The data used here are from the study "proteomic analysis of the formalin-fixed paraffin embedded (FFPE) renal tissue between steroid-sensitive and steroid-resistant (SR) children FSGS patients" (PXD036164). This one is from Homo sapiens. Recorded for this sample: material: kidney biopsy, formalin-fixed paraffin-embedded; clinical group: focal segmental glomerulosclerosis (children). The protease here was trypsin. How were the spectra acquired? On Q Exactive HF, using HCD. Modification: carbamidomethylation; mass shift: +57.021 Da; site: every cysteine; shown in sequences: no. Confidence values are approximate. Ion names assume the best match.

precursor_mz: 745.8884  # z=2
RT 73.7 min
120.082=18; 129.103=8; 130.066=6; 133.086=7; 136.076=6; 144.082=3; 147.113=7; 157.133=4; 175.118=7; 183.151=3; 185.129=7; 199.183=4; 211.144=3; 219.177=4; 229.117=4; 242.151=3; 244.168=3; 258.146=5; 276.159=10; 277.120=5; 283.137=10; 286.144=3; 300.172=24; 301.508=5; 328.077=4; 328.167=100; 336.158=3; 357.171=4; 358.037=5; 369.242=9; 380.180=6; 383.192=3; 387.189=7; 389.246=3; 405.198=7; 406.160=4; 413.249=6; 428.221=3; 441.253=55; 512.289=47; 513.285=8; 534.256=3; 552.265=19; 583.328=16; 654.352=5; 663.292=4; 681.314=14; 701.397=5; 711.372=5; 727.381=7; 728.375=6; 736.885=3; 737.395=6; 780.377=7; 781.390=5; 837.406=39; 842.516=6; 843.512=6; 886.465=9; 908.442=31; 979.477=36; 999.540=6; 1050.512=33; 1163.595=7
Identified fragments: 147.113 = y1 +K, 276.159 = y2 +E, 405.198 = y3 +E, 552.265 = y4 +F, 681.314 = y5 +E, 780.377 = y6 +V, 837.406 = y7 +G, 908.442 = y8 +A, 979.477 = y9 +A, 1050.512 = y10 +A, 1163.595 = y11 +L, 328.167 = b2 +[Formyl]-WL, 441.253 = b3 +L, 512.289 = b4 +A, 583.328 = b5 +A, 654.352 = b6 +A, 711.372 = b7 +G, 129.103 = y1-H2O, 258.146 = y2-H2O, 387.189 = y3-H2O, 534.256 = y4-H2O, 663.292 = y5-H2O, 300.172 = a2, 413.249 = a3, 736.885 = parent-H2O++, 157.133 = internal LA-CO, 185.129 = internal LA, 229.117 = internal VE, 277.120 = internal EF, 406.160 = internal EFE, 120.082 = imm(F)
Matches:
#1 [Formyl]-WLLAAAGVEFEEK (very likely)
PTMs: formylation on the N-terminus
Elemental formula: C70H103N15O21
Backbone bonds with an ion: 11 of 12
Observed mass: 1489.762 Da
Residues the ladder does not order: W1-L2